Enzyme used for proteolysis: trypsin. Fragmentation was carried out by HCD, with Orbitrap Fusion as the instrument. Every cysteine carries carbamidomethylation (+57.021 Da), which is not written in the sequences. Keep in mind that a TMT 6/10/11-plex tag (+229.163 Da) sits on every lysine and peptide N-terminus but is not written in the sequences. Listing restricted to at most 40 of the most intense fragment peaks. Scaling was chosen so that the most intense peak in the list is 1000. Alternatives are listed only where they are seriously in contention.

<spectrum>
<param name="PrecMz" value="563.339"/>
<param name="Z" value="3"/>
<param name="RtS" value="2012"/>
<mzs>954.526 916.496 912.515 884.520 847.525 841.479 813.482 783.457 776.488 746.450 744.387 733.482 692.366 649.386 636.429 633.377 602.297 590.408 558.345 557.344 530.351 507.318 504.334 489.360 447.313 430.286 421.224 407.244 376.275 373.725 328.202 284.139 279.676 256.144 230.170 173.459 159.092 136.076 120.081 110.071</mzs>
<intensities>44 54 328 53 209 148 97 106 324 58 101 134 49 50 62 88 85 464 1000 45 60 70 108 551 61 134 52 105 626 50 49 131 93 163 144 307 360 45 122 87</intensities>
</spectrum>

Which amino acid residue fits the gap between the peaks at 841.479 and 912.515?
With a residue mass of 71.037, alanine (A) matches the gap of 71.036.

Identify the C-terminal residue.
Lysine, i.e. K.

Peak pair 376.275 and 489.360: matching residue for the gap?
The distance between the peaks is 113.085, which fits the residue mass of leucine or isoleucine (L/I), 113.084.

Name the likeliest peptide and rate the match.
SLQPWAWTLK
Reliability: 0.99

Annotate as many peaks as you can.
376.275	y(1)+
489.360	y(2)+
590.408	y(3)+
776.488	y(4)+
847.525	y(5)+
430.286	b(2)+
558.345	b(3)+
841.479	b(5)+
912.515	b(6)+
530.351	a(3)+
813.482	a(5)+
884.520	a(6)+
256.144	internal-PW-CO
284.139	internal-PW
159.092	imm. W
230.170	tag ion

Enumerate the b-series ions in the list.
b2, b3, b5 and b6.